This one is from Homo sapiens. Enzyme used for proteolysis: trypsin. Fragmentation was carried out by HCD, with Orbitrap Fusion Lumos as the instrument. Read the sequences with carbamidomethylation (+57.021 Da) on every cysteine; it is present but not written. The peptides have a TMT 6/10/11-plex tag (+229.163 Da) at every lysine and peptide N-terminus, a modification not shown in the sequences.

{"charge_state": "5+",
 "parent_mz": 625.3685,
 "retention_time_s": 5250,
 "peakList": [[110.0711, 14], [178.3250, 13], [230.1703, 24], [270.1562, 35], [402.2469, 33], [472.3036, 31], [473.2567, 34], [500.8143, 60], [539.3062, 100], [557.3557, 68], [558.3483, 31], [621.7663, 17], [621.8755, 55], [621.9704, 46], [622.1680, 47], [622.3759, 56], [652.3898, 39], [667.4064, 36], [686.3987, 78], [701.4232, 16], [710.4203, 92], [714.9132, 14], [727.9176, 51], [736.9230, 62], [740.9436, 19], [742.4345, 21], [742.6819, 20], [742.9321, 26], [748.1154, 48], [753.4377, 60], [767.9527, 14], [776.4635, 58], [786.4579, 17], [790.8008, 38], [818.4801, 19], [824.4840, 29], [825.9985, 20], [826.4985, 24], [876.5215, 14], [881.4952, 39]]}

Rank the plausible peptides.
1) QDLKGLEETVAKELQTLHNLR [99%]

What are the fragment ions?
110.0711 is imm H, 230.1703 is cleaved tag, 270.1562 is y4(2+), 402.2469 is y3, 472.3036 is b4(2+), 473.2567 is b2, 500.8143 is b5(2+), 539.3062 is y4, 557.3557 is b6(2+), 558.3483 is a3, 621.7663 is precursor-H2O(5+), 621.8755 is b7(2+), 621.9704 is precursor-NH3(5+), 622.1680 is precursor-NH3(5+)+i, 622.3759 is b7(2+)+i, 652.3898 is y5, 667.4064 is b12(3+), 686.3987 is b8(2+), 710.4203 is b13(3+), 727.9176 is b9-H2O(2+), 736.9230 is b9(2+), 740.9436 is y10(2+), 748.1154 is b14(3+), 753.4377 is y6, 767.9527 is y11-NH3(2+), 776.4635 is y11(2+), 786.4579 is b10(2+), 790.8008 is b15(3+), 824.4840 is b16(3+), 825.9985 is y12(2+), 826.4985 is y12(2+)+i, 876.5215 is y13(2+), 881.4952 is y7

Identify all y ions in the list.
y3, y4, y5, y6, y7, y10, y11, y12 and y13.

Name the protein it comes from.
Kinesin-1 heavy chain (KIF5B, P33176), residues 780 to 800.

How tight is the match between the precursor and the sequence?
Taking 625.3686 as the calculated m/z, the error equals -0.2 ppm.